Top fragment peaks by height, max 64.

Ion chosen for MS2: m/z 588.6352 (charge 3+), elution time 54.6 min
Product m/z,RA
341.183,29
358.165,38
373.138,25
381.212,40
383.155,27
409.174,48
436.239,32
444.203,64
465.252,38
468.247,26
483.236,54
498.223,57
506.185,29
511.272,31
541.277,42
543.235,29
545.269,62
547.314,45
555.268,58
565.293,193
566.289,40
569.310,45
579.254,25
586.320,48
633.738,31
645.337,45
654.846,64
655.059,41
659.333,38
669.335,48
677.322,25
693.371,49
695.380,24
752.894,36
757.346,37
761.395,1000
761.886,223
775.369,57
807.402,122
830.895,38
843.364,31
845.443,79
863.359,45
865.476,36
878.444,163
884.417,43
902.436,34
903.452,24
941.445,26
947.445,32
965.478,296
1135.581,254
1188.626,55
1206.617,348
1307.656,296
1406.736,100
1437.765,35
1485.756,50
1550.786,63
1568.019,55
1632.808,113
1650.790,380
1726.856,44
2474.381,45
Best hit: IEDVTAGLSANKENFR (near certain)
Modified residues: none | Molecular formula: C75H122N22O27 | Monoisotopic mass: 1762.8850 Da | Precursor error: -0.7 ppm | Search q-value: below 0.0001 | Protein match: Pleckstrin homology domain-containing family A member 7 (PLEKHA7, Q6IQ23) | Residues: 815-830 | Order not fixed by the main ion series: G7-L8, K12-E13, N14-R16
Matched peaks: [(436.239, "y3"), (693.371, "y5"), (807.402, "y6"), (878.444, "y7"), (965.478, "y8"), (483.236, "y8^2"), (1135.581, "y10"), (1206.617, "y11"), (1307.656, "y12"), (1406.736, "y13"), (761.395, "y14^2"), (1650.790, "y15"), (358.165, "b3"), (1188.626, "y11-H2O"), (645.337, "y12-H2O^2"), (1632.808, "y15-H2O")]
Likely also present: VPEQGYTKVPVPGYTK (3+, m/z 588.32): y4 468.247, y5 565.293, b8 903.452, y13 1437.765

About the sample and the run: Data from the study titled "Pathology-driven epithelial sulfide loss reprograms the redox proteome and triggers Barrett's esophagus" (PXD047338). In terms of species, the sample is from Homo sapiens. Conditions of this sample: material: esophageal biopsy. Proteolysis: trypsin. The mass spectrometer was timsTOF Pro 2.